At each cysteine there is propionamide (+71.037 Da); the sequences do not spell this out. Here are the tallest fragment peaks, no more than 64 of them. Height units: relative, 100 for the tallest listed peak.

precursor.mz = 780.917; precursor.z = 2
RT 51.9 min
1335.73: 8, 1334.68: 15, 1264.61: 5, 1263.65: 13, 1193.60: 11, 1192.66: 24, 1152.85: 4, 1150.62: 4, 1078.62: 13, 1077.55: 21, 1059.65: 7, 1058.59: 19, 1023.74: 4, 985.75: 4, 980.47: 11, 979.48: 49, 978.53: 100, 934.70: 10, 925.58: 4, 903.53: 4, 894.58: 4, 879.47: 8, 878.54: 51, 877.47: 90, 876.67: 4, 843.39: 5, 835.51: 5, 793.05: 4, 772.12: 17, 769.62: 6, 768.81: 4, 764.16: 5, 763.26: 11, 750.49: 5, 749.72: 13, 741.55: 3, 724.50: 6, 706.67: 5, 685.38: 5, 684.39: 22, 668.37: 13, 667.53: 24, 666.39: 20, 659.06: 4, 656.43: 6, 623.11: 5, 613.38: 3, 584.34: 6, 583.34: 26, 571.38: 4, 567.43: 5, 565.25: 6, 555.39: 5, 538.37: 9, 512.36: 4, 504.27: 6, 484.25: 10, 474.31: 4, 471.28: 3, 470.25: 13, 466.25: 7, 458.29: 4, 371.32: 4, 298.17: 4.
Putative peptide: ILAADVTPIEEAYR - 0.99
Elemental formula: C70H113N17O23
Explained intensity: 70%
Backbone bonds with an ion: 9 of 13
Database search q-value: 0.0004
Measured neutral mass: 1559.819 Da
Order not fixed by the main ion series: P8-I9, E11-R14
Fragment matches: b3+ 298.17, b5-H2O+ 466.25, b5+ 484.25, y4+ 538.37, a6+ 555.39, b6+ 583.34, b6+ M+1 584.34, a7+ 656.43, b7-H2O+ 666.39, b7+ 684.39, b7+ M+1 685.38, y13++ 724.50, precursor-H2O++ 772.12, b9-H2O+ 876.67, y7+ 877.47, y7+ M+1 878.54, b9+ 894.58, y8+ 978.53, y8+ M+1 979.48, b10+ 1023.74, y9+ 1077.55, y9+ M+1 1078.62, y10+ 1192.66, y10+ M+1 1193.60, y11+ 1263.65, y11+ M+1 1264.61, y12+ 1334.68, y12+ M+1 1335.73

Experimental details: The sample: run type: fraction series; organism: Methanosaeta and Candidatus Velamenicoccus archaeovorus (enrichment culture); material: cells; medium: methanogenic medium with limonene as carbon source; fraction: gel slice 01. Cleavage enzyme: trypsin. Peptides were fragmented with CID and the spectra were recorded on LTQ Orbitrap Velos. Fragments were measured at unit resolution, so match them within 0.5 m/z.